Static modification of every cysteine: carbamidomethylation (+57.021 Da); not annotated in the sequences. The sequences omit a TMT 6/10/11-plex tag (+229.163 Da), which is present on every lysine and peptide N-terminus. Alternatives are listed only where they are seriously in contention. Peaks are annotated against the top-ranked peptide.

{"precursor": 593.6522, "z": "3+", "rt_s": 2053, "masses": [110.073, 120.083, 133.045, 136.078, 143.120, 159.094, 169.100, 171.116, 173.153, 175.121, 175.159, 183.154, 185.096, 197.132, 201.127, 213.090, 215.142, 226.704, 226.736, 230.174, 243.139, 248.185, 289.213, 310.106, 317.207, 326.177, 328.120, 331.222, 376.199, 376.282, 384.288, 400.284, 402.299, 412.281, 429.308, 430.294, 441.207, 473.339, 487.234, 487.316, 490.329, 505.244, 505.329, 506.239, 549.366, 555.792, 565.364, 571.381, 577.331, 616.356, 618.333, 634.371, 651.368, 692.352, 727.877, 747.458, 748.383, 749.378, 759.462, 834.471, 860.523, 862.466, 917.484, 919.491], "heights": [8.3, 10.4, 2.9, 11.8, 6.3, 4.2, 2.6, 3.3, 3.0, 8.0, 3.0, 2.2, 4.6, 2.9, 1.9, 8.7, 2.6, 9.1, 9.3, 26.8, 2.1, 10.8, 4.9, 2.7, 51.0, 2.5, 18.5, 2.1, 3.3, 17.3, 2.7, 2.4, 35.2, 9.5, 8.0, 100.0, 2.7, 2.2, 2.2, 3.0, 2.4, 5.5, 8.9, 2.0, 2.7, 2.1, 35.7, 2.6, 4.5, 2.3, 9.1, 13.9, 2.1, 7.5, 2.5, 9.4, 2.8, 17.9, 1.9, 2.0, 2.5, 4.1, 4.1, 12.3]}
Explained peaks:
y(1) +R 175.12
y(3) +NS 376.20
y(4) +E 505.24
y(5) +L 618.33
y(8) +GLE 917.48
b(3) +EAF 577.33
b(4) +D 692.35
b(5) +G 749.38
b(6) +L 862.47
b(7) +G 919.49
y(4)-H2O 487.23
a(1) 331.22
a(6) 834.47
Imm-F 120.08
cleaved tag 230.17
y(4) iso1 506.24
Leading candidate: EAFDGLGLELENSR, firm, 99%
Modified residues: only the fixed ones
Chemical formula: C74[13C]4H124N19[15N]O27
Mass error: +16.8 ppm
Intensity explained: 21%
Bond coverage: 9 of 13
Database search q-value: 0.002
Measured neutral mass: 1777.935 Da
Order not shown by the fragments: E1-F3, L8-E9, N12-S13

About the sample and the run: The sample under study is from Arabidopsis thaliana. Sample details: material: whole seedlings. Proteins were cut into peptides with trypsin. Note that the data were acquired on Q Exactive with HCD fragmentation.